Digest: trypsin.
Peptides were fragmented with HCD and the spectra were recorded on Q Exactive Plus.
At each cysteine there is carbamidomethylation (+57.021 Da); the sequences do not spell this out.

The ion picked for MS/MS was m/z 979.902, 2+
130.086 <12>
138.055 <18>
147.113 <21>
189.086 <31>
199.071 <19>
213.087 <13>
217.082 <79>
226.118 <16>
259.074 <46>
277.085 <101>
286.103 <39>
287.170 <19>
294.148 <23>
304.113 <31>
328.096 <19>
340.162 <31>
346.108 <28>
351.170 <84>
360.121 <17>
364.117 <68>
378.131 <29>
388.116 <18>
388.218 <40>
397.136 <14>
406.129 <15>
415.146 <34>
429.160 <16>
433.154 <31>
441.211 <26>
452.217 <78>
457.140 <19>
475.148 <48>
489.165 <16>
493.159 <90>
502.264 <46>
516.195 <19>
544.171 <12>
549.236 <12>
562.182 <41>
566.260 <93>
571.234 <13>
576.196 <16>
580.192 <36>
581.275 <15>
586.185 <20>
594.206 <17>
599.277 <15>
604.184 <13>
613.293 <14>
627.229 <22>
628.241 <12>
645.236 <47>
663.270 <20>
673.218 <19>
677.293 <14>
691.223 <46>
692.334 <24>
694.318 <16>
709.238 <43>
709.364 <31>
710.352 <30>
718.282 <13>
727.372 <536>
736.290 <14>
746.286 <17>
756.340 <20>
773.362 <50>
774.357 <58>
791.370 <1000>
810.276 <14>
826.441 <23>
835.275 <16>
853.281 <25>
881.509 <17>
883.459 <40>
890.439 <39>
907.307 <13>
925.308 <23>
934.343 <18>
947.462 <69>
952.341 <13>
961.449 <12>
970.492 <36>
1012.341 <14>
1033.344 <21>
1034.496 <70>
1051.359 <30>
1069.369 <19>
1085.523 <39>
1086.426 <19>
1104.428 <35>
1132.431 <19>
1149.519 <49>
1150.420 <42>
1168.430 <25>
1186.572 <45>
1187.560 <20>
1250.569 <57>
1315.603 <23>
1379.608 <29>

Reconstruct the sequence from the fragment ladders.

The precursor ion (m/z 979.902, charge 2+) has a neutral mass of 1957.789 Da.

y-ion ladder, read starting at the C-terminus, from H2O plus a proton (19.018):
y1 147.113: +128.095 = K
y2 294.148: +147.035 = M(+15.99)
y3 351.170: +57.022 = G
y4 452.217: +101.047 = T
y5 566.260: +114.043 = N
y6 694.318: +128.058 = Q
y7 791.370: +97.052 = P
y8 890.439: +99.069 = V
y9 947.462: +57.023 = G
y10 1034.496: +87.034 = S
y11 1149.519: +115.023 = D
y12 1250.569: +101.050 = T
y13 1379.608: +129.039 = E
Subtracting the last y ion from MH+: 579.19 = residues left unassigned

Reading from the N-terminal end, the b series starts at a proton (1.007):
b2 217.082: +216.075 = a gap that could be D + T, or E + S
b3 304.113: +87.031 = S
b4 433.154: +129.041 = E
b5 580.192: +147.038 = M(+15.99)
b6 709.238: +129.046 = E
b7 810.276: +101.038 = T
b8 925.308: +115.032 = D
b9 1012.341: +87.033 = S
b10 1069.369: +57.028 = G
b11 1168.430: +99.061 = V

From these steps alone: [216.075 Da]SEM[Oxidation]ETDSGVPQNTGM[Oxidation]K.

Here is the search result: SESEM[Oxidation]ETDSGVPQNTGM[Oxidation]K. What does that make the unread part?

The gap of 216.075 is SE, calculated 216.075.
Total: 1957.788 Da calculated, 1957.789 Da from the precursor.

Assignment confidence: 0.99
Peak assignments: 147.113 [y1] | 294.148 [y2] | 351.170 [y3] | 452.217 [y4] | 566.260 [y5] | 694.318 [y6] | 791.370 [y7] | 890.439 [y8] | 947.462 [y9] | 1034.496 [y10] | 1149.519 [y11] | 1250.569 [y12] | 1379.608 [y13] | 217.082 [b2] | 304.113 [b3] | 433.154 [b4] | 580.192 [b5] | 709.238 [b6] | 810.276 [b7] | 925.308 [b8] | 1012.341 [b9] | 1069.369 [b10] | 1168.430 [b11] | 130.086 [y1-NH3] | 287.170 [y3-CH4SO] | 388.218 [y4-CH4SO] | 502.264 [y5-CH4SO] | 549.236 [y5-NH3] | 677.293 [y6-NH3] | 727.372 [y7-CH4SO] | 773.362 [y7-H2O] | 826.441 [y8-CH4SO] | 883.459 [y9-CH4SO] | 970.492 [y10-CH4SO] | 1085.523 [y11-CH4SO] | 1186.572 [y12-CH4SO] | 1315.603 [y13-CH4SO] | 199.071 [b2-H2O] | 286.103 [b3-H2O] | 415.146 [b4-H2O] | 516.195 [b5-CH4SO] | 562.182 [b5-H2O] | 645.236 [b6-CH4SO] | 691.223 [b6-H2O] | 746.286 [b7-CH4SO] | 1051.359 [b10-H2O] | 1104.428 [b11-CH4SO] | 1150.420 [b11-H2O] | 189.086 [a2] | 226.118 [internal PQ] | 259.074 [internal EM[Oxidation]-H2O] | 277.085 [internal EM[Oxidation]] | 340.162 [internal PQN] | 346.108 [internal SEM[Oxidation]-H2O] | 360.121 [internal M[Oxidation]ET-H2O] | 364.117 [internal SEM[Oxidation]] | 378.131 [internal M[Oxidation]ET] | 388.116 [internal EM[Oxidation]E-H2O] | 406.129 [internal EM[Oxidation]E] | 441.211 [internal PQNT] | 493.159 [internal ESEM[Oxidation]]